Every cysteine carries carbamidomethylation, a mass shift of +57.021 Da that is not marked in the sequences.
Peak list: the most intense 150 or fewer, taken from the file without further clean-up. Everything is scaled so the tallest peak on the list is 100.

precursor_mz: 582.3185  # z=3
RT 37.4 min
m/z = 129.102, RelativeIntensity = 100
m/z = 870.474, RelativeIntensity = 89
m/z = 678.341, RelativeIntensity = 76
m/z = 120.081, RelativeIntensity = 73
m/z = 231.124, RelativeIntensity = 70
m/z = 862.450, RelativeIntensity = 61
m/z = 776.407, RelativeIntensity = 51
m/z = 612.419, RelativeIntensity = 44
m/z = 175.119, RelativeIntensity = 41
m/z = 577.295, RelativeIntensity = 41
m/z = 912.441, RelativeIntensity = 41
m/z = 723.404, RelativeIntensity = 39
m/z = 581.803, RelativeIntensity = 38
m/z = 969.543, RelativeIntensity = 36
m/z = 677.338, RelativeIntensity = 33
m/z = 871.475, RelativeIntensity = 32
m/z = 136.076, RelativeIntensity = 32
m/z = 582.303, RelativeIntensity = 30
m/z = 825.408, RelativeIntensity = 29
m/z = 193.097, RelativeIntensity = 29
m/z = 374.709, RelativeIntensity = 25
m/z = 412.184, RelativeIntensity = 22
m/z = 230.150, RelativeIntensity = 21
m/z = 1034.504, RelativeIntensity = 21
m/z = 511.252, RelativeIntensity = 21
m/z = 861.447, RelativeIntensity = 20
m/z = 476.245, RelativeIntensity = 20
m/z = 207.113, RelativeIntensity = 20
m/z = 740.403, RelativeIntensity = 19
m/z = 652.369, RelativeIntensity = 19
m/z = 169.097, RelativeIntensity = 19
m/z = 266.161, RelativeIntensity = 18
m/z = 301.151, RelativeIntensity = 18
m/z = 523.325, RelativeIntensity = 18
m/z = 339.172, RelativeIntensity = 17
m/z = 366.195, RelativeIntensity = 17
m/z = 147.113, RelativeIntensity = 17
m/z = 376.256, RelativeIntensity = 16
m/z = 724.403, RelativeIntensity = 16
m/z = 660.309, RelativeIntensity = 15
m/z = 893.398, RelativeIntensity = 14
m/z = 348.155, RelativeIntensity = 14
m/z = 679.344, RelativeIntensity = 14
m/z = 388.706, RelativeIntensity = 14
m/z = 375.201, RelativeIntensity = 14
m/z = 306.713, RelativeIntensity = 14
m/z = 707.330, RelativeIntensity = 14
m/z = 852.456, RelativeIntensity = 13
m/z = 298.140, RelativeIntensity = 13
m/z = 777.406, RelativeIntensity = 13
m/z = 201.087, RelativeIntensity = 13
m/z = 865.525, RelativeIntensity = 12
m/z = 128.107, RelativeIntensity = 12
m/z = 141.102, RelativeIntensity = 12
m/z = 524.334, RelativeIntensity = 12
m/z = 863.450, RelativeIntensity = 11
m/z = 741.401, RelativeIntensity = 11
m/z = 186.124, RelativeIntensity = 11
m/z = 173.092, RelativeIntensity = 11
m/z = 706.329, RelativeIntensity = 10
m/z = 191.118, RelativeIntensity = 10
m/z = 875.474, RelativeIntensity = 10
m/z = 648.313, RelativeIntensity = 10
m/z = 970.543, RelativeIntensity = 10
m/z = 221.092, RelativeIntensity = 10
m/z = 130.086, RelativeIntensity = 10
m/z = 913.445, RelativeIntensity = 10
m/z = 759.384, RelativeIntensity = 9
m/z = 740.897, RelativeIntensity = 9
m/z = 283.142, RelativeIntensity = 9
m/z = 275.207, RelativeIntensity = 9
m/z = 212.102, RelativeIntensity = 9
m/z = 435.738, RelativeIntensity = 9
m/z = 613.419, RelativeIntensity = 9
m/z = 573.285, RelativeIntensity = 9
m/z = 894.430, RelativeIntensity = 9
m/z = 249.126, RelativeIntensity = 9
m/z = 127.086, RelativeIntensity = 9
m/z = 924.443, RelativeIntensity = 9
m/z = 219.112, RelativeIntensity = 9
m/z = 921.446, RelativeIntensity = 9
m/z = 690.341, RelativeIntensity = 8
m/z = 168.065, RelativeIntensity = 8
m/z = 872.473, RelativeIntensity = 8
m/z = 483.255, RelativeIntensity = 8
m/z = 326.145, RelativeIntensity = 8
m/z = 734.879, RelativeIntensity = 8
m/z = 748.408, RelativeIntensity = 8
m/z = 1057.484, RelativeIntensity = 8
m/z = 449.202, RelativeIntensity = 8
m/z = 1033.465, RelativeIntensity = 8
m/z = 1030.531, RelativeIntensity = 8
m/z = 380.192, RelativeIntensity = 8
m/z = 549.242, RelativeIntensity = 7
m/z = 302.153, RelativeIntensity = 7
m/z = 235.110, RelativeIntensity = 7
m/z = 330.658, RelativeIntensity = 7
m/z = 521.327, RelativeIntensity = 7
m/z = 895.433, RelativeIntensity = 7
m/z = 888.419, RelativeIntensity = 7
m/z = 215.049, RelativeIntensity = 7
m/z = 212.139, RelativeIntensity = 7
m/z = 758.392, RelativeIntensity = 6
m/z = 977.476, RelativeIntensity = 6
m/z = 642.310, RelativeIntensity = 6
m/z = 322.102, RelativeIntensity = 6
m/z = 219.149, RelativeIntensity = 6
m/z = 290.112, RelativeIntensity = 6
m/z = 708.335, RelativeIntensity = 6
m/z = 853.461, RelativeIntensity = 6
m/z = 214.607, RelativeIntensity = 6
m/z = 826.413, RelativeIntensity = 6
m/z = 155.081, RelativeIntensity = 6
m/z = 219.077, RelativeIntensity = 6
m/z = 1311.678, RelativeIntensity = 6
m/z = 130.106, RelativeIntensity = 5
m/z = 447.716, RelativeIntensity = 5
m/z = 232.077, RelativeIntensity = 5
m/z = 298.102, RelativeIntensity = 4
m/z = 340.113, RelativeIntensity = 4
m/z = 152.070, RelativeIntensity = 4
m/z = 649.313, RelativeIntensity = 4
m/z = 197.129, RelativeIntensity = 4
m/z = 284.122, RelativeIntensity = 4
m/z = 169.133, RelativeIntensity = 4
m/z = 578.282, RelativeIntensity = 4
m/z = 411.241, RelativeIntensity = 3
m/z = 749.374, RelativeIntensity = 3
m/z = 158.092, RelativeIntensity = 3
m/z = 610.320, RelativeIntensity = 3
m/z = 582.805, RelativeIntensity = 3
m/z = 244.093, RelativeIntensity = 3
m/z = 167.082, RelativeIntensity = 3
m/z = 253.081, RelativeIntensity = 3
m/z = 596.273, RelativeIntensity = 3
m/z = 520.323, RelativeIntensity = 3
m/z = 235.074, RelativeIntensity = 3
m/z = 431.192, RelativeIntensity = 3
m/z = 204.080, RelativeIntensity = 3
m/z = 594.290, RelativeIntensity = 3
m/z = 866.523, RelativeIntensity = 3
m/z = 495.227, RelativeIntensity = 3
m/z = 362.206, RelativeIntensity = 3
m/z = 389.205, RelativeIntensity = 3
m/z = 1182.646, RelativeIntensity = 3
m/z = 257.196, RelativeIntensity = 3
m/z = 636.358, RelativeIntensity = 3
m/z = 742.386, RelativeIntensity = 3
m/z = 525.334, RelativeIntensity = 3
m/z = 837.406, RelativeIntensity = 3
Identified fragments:
147.113 y1 +K
275.207 y2 +K
376.256 y3 +T
523.325 y4 +F
652.369 y5 +E
723.404 y6 +A
362.206 y6++
870.474 y7 +F
435.738 y7++
969.543 y8 +V
1182.646 y10 +NV
740.403 y13++ +PAE
266.161 b2 +KH
677.338 b6
339.172 b6++
776.407 b7 +V
388.706 b7++
875.474 b8 +V
129.102 y1-H2O
130.086 y1-NH3
257.196 y2-H2O
852.456 y7-H2O
660.309 b6-NH3
330.658 b6-NH3++
758.392 b7-H2O
759.384 b7-NH3
380.192 b7-NH3++
748.408 a7
298.140 int PAE
348.155 int FAE
412.184 int PAEN
449.202 int AEFT
495.227 int FAEF
511.252 int PAENV
610.320 int PAENVV
120.081 immonium F
130.106 y1-H2O 13C
389.205 b7++ 13C
724.403 y6 13C
740.897 y13++ 13C
741.401 y13++ 13C2
777.406 b7 13C
853.461 y7-H2O 13C
871.475 y7 13C
872.473 y7 13C2
970.543 y8 13C
Sequence: KHPAENVVFAEFTKK, probability 99%
Chemical formula: C81H125N21O22
Error: +1.6 ppm
Intensity explained: 40%
Cleavages seen: 11 of 14
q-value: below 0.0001
Organism: Dreissena polymorpha
Order taken from the database: K1-H2, P3-E5

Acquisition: The sample originates from Dreissena polymorpha. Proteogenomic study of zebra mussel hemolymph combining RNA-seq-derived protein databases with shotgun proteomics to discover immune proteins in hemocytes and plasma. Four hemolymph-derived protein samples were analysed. Digestion enzyme: trypsin. Data acquired on Q Exactive.